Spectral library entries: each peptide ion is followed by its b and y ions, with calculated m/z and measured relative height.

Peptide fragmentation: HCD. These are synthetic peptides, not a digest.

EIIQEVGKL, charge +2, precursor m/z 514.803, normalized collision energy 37
132.102 Th / 23 [y1]
243.134 Th / 72 [b2]
260.197 Th / 48 [y2]
317.218 Th / 100 [y3]
416.287 Th / 68 [y4]
484.277 Th / 4 [b4]
545.329 Th / 49 [y5]
673.388 Th / 38 [y6]
786.472 Th / 44 [y7]

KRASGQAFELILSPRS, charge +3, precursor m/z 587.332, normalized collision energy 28
314.680 Th / 2 [b6^2]
336.706 Th / 4 [y6^2]
350.198 Th / 9 [b7^2]
359.204 Th / 13 [y3]
393.248 Th / 2 [y7^2]
423.733 Th / 16 [b8^2]
446.236 Th / 56 [y4]
457.769 Th / 1 [y8^2]
488.254 Th / 49 [b9^2]
531.303 Th / 8 [y9^2]
544.796 Th / 81 [b10^2]
559.320 Th / 100 [y5]
601.338 Th / 45 [b11^2]
628.353 Th / 6 [b6]
657.880 Th / 12 [b12^2]
672.404 Th / 54 [y6]
699.390 Th / 12 [b7]
701.396 Th / 4 [b13^2]
785.488 Th / 29 [y7]
816.447 Th / 2 [y15^2]
846.458 Th / 7 [b8]
914.531 Th / 17 [y8]
975.501 Th / 13 [b9]
1061.599 Th / 3 [y9]
1088.585 Th / 10 [b10]
1201.669 Th / 2 [b11]

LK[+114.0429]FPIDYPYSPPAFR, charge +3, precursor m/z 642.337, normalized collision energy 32
175.119 Th / 6 [y1]
245.642 Th / 3 [y4^2]
294.169 Th / 18 [y5^2]
300.679 Th / 1 [b4^2]
356.229 Th / 12 [b2]
357.221 Th / 2 [b5^2]
393.224 Th / 2 [y3]
414.734 Th / 5 [b6^2]
419.216 Th / 2 [y7^2]
467.743 Th / 23 [y8^2]
490.277 Th / 31 [y4]
496.266 Th / 1 [b7^2]
503.298 Th / 31 [b3]
544.792 Th / 4 [b8^2]
549.274 Th / 3 [y9^2]
587.330 Th / 89 [y5]
600.350 Th / 4 [b4]
674.362 Th / 100 [y6]
713.434 Th / 5 [b5]
828.461 Th / 37 [b6]
837.425 Th / 64 [y7]
934.478 Th / 68 [y8]
991.525 Th / 39 [b7]
1097.542 Th / 4 [y9]
1212.568 Th / 4 [y10]

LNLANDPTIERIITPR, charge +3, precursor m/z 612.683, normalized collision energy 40
175.119 Th / 5 [y1]
228.134 Th / 34 [b2]
272.172 Th / 5 [y2]
341.218 Th / 4 [b3]
373.219 Th / 3 [y3]
378.248 Th / 5 [y6^2]
442.769 Th / 1 [y7^2]
486.303 Th / 2 [y4]
499.311 Th / 1 [y8^2]
549.835 Th / 2 [y9^2]
598.362 Th / 100 [y10^2]
655.875 Th / 2 [y11^2]
712.896 Th / 8 [y12^2]
748.415 Th / 13 [y13^2]
804.957 Th / 7 [y14^2]
861.979 Th / 2 [y15^2]

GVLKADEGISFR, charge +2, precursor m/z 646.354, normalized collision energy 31
157.097 Th / 10 [b2]
175.119 Th / 11 [y1]
270.181 Th / 11 [b3]
322.187 Th / 2 [y2]
398.276 Th / 3 [b4]
409.219 Th / 9 [y3]
442.248 Th / 5 [b9^2]
469.313 Th / 11 [b5]
511.767 Th / 59 [y9^2]
522.303 Th / 2 [y4]
568.309 Th / 43 [y10^2]
579.325 Th / 17 [y5]
584.340 Th / 5 [b6]
617.843 Th / 2 [y11^2]
708.367 Th / 24 [y6]
713.383 Th / 3 [b7]
823.394 Th / 34 [y7]
883.488 Th / 2 [b9]
894.432 Th / 100 [y8]
1022.527 Th / 34 [y9]
1135.611 Th / 8 [y10]

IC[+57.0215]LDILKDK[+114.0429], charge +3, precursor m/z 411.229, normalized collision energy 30
261.156 Th / 12 [y1]
274.122 Th / 100 [b2]
376.183 Th / 18 [y2]
387.206 Th / 7 [b3]
486.265 Th / 4 [b8^2]
502.233 Th / 53 [b4]
504.278 Th / 29 [y3]
615.317 Th / 14 [b5]
617.362 Th / 31 [y4]
730.446 Th / 14 [y5]
845.473 Th / 38 [y6]
958.557 Th / 3 [y7]

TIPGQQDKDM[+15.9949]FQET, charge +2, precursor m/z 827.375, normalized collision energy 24
215.139 Th / 4 [b2]
377.167 Th / 1 [y3]
703.324 Th / 1 [b12^2]
720.309 Th / 100 [y12^2]
767.846 Th / 2 [b13^2]
1439.611 Th / 4 [y12]

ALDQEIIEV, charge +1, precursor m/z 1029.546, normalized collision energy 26
185.128 Th / 4 [b2]
247.129 Th / 2 [y2]
300.155 Th / 7 [b3]
360.213 Th / 1 [y3]
428.214 Th / 8 [b4]
473.297 Th / 1 [y4]
557.257 Th / 79 [b5]
602.340 Th / 1 [y5]
670.341 Th / 100 [b6]
730.398 Th / 2 [y6]
783.425 Th / 38 [b7]
912.467 Th / 18 [b8]